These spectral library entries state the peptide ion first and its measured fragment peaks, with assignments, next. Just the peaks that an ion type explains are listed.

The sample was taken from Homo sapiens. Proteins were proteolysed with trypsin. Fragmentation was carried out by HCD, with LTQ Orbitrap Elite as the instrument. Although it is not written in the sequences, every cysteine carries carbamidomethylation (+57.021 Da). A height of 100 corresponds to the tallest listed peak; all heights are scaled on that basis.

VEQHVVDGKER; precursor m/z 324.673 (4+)
102.055 | 9 [imm E]
110.072 | 30 [imm H]
112.087 | 2 [imm R-NH3]
171.149 | 7 [int VV-CO]
175.119 | 17 [y1+]
186.124 | 6 [int GK]
199.144 | 2 [int VV]
201.123 | 9 [a2+]
208.119 | 9 [y3-NH3++]
209.140 | 11 [int HV-CO]
215.103 | 2 [int VD]
216.632 | 5 [y3++]
229.119 | 2 [b2+]
236.137 | 4 [y4-H2O++]
236.629 | 6 [y4-NH3++]
237.135 | 12 [int HV]
240.098 | 5 [int EQ-H2O]
245.143 | 100 [y4++]
258.110 | 1 [int EQ]
266.123 | 1 [int QH]
286.150 | 4 [y2-H2O+]
293.650 | 2 [y5-H2O++]
302.657 | 7 [y5++]
304.162 | 48 [y2+]
313.839 | 7 [y8+++]
320.173 | 1 [prec-H2O++++]
343.186 | 2 [y6-H2O++]
352.191 | 8 [y6++]
365.192 | 2 [int QHV]
377.157 | 20 [int EQH-H2O]
392.717 | 2 [y7-H2O++]
395.168 | 9 [int EQH]
401.725 | 6 [y7++]
432.259 | 4 [y3+]
451.230 | 7 [int HVVD]
466.241 | 2 [a4+]
470.254 | 13 [y8++]
476.225 | 13 [b4-H2O+]
489.279 | 19 [y4+]
494.237 | 6 [b4+]
525.772 | 2 [y9-NH3++]
561.279 | 3 [b10++]
575.293 | 4 [b5-H2O+]
586.295 | 2 [y5-H2O+]
587.283 | 3 [y5-NH3+]
593.305 | 1 [b5+]
604.306 | 21 [y5+]
685.360 | 2 [y6-H2O+]
703.374 | 15 [y6+]
802.447 | 4 [y7+]
Probability: 99%

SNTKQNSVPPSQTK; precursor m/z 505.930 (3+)
101.071 | 3 [imm Q]
129.102 | 20 [y1-H2O+]
130.086 | 2 [y1-NH3+]
147.113 | 3 [y1+]
159.113 | 3 [int SV-CO]
184.071 | 2 [b2-H2O+]
185.056 | 3 [b2-NH3+]
187.107 | 2 [int SV]
195.113 | 1 [int PP]
202.082 | 11 [b2+]
216.097 | 2 [int NT]
230.149 | 2 [y2-H2O+]
248.160 | 2 [y2+]
295.140 | 2 [int PSQ-H2O]
303.130 | 2 [b3+]
313.151 | 3 [int PSQ]
329.183 | 38 [y6++]
371.678 | 15 [b7-H2O++]
376.217 | 1 [y3+]
380.682 | 9 [b7++]
410.203 | 5 [int PPSQ]
413.213 | 2 [b4-H2O+]
414.198 | 2 [b4-NH3+]
458.235 | 2 [int KQNS]
463.250 | 6 [y4+]
511.248 | 4 [int PPSQT]
541.272 | 5 [b5-H2O+]
559.285 | 5 [b5+]
560.304 | 26 [y5+]
639.351 | 6 [y6-H2O+]
656.304 | 1 [b6-NH3+]
657.356 | 100 [y6+]
673.326 | 5 [b6+]
742.349 | 12 [b7-H2O+]
743.337 | 7 [b7-NH3+]
760.359 | 11 [b7+]
Probability: 99%

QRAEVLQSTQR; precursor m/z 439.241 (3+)
101.071 | 20 [a1+]
102.055 | 4 [imm E]
112.087 | 2 [imm R-NH3]
158.093 | 2 [y1-NH3+]
171.076 | 2 [int ST-H2O]
175.119 | 19 [y1+]
189.086 | 1 [int ST]
198.087 | 1 [int QS-H2O]
202.616 | 1 [y3++]
212.104 | 2 [int TQ-H2O]
216.098 | 1 [int QS]
230.114 | 2 [int TQ]
237.127 | 2 [y4-H2O++]
242.150 | 4 [int LQ]
243.126 | 4 [b4++]
268.141 | 4 [b2-NH3+]
285.166 | 3 [b2+]
286.151 | 5 [y2-NH3+]
292.659 | 5 [b5++]
301.156 | 11 [y5-H2O++]
303.177 | 7 [y2+]
310.163 | 2 [y5++]
356.204 | 1 [b3+]
387.197 | 2 [y3-NH3+]
404.226 | 13 [y3+]
457.253 | 6 [a4+]
467.241 | 1 [b4-H2O+]
468.222 | 5 [b4-NH3+]
473.248 | 3 [y4-H2O+]
474.231 | 2 [y4-NH3+]
485.247 | 70 [b4+]
491.258 | 74 [y4+]
556.320 | 15 [a5+]
567.289 | 7 [b5-NH3+]
584.316 | 100 [b5+]
601.305 | 15 [y5-H2O+]
602.291 | 30 [y5-NH3+]
619.317 | 54 [y5+]
669.405 | 10 [a6+]
697.399 | 31 [b6+]
732.397 | 7 [y6+]
825.458 | 2 [b7+]
Probability: 99%

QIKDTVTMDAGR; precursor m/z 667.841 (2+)
101.072 | 5 [a1+]
129.067 | 9 [int AG]
158.093 | 3 [y1-NH3+]
175.119 | 16 [y1+]
189.088 | 3 [int DT-CO]
214.155 | 53 [a2+]
215.115 | 3 [y2-NH3+]
217.083 | 5 [int DT]
224.140 | 32 [b2-H2O+]
232.141 | 7 [y2+]
242.151 | 10 [b2+]
242.188 | 3 [int IK]
244.130 | 5 [int KD]
303.178 | 66 [y3+]
345.179 | 3 [int KDT]
352.236 | 7 [b3-H2O+]
416.707 | 4 [y8-H2O++]
418.204 | 9 [y4+]
450.236 | 7 [b8-H2O++]
467.264 | 7 [b4-H2O+]
468.247 | 23 [b4-NH3+]
538.269 | 4 [y10-H2O++]
547.269 | 28 [y10++]
549.245 | 14 [y5+]
568.311 | 3 [b5-H2O+]
569.299 | 8 [b5-NH3+]
650.294 | 57 [y6+]
658.835 | 72 [prec-H2O++]
659.333 | 100 [prec-NH3++]
749.362 | 28 [y7+]
850.409 | 46 [y8+]
965.436 | 66 [y9+]
1014.502 | 6 [b9-H2O+]
1015.484 | 6 [b9-NH3+]
1076.509 | 3 [y10-NH3+]
1093.531 | 52 [y10+]
Probability: 99%

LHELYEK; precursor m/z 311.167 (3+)
102.056 | 9 [imm E]
110.072 | 13 [imm H]
129.103 | 45 [y1-H2O+]
130.066 | 2 [y2-NH3++]
130.087 | 19 [y1-NH3+]
136.076 | 100 [imm Y]
147.113 | 24 [y1+]
220.112 | 2 [y3++]
223.155 | 2 [a2+]
239.114 | 4 [int HE-CO]
251.150 | 35 [b2+]
258.145 | 38 [y2-H2O+]
267.110 | 5 [int HE]
276.156 | 11 [y2+]
352.199 | 2 [a3+]
362.183 | 7 [b3-H2O+]
380.193 | 56 [b3+]
409.704 | 3 [y6++]
439.219 | 12 [y3+]
475.267 | 4 [b4-H2O+]
493.273 | 8 [b4+]
Probability: 98%